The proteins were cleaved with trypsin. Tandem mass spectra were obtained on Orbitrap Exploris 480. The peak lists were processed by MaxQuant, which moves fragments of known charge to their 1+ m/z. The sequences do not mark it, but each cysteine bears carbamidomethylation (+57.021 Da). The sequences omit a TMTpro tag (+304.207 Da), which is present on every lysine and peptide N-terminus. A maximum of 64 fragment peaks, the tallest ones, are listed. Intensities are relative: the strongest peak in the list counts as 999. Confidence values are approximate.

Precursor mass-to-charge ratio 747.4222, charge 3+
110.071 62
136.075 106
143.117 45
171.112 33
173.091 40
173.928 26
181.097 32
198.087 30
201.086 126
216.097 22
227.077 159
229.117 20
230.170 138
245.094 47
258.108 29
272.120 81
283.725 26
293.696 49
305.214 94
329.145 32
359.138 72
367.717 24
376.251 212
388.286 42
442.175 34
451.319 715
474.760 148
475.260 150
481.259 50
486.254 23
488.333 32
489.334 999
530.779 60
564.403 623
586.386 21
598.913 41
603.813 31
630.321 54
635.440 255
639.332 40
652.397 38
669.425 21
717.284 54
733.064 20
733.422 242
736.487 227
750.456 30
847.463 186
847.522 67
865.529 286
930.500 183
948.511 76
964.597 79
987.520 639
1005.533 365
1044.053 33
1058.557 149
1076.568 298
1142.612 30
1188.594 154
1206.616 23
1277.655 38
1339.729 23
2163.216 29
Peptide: ALPM(ox)NTGAEAVETAIK, very high, 99%
Mods: oxidation on M4
Monoisotopic mass: 2239.2379 Da
Precursor error: +3.1 ppm
Intensity explained: 79%
Cleavages seen: 14 of 15
Order not fixed by the main ion series: E9-A10
Fragment assignments: y1 451.319; y2 564.403; y3 635.440; y4 736.487; y5 865.529; y6 964.597; b1 376.251; b2 489.334; b3 586.386; b4 733.422; b5 847.463; b6 948.511; b7 1005.533; b8 1076.568; y5-H2O 847.522; b4-CH4SO 669.425; b6-H2O 930.500; b7-H2O 987.520; b8-H2O 1058.557; b9-NH3 1188.594; int(AV-CO) 143.117; int(AV) 171.112; int(TA) 173.091; int(NT-H2O) 198.087; int(AE) 201.086; int(NT) 216.097; int(VE) 229.117; int(PM(ox)) 245.094; int(GAE) 258.108; int(GAEA) 329.145; int(PM(ox)N) 359.138; cleaved tag 305.214